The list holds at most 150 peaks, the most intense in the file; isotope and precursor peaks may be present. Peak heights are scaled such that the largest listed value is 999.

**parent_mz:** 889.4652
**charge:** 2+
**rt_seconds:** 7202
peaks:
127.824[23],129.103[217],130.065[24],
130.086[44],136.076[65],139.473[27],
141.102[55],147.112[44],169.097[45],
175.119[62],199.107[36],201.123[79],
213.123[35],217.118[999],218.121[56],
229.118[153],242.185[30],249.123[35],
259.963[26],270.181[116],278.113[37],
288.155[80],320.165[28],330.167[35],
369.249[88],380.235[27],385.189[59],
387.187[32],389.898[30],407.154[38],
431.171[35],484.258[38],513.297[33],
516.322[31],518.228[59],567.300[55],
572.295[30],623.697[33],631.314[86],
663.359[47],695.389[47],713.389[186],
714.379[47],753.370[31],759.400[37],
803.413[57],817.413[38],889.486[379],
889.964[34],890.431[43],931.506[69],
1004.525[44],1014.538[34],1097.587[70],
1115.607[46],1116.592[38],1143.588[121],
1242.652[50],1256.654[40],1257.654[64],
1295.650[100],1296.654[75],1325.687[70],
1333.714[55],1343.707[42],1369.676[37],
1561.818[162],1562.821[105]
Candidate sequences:
  VETGMIKPGMVVTFAPT (99%)
Modifications: none
Elemental formula: C80H132N18O23S2
Theoretical neutral mass: 1776.9154 Da
Share of listed intensity explained: 49%
Backbone bonds with an ion: 11 of 16
Stretches of unproven order: V1-E2, P8-V11, P16-T17
Annotation: internal AP-CO (141.102) | internal AP (169.097) | y2-H2O (199.107) | a2 (201.123) | y2 (217.118) | y2 M+1 (218.121) | b2 (229.118) | internal IK (242.185) | internal TF (249.123) | y3 (288.155) | b3 (330.167) | internal PGMV (385.189) | b4 (387.187) | internal PGMVV (484.258) | b5 (518.228) | b11++ (572.295) | b6 (631.314) | b13-H2O++ (663.359) | b7 (759.400) | b11 (1143.588) | b12 (1242.652) | b13-H2O (1325.687) | b13 (1343.707) | b15 (1561.818) | b15 M+1 (1562.821)

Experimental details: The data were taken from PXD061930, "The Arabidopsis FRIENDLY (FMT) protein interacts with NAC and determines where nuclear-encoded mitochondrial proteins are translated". Organism: Arabidopsis thaliana. The sample: material: seedlings; time: 8 days growth, 6 h biotin labelling; medium: liquid medium; extract: streptavidin-purified biotinylated proteins, on-bead trypsin digest. Peptides were produced with trypsin as the protease. Note that the instrument was Q Exactive Plus.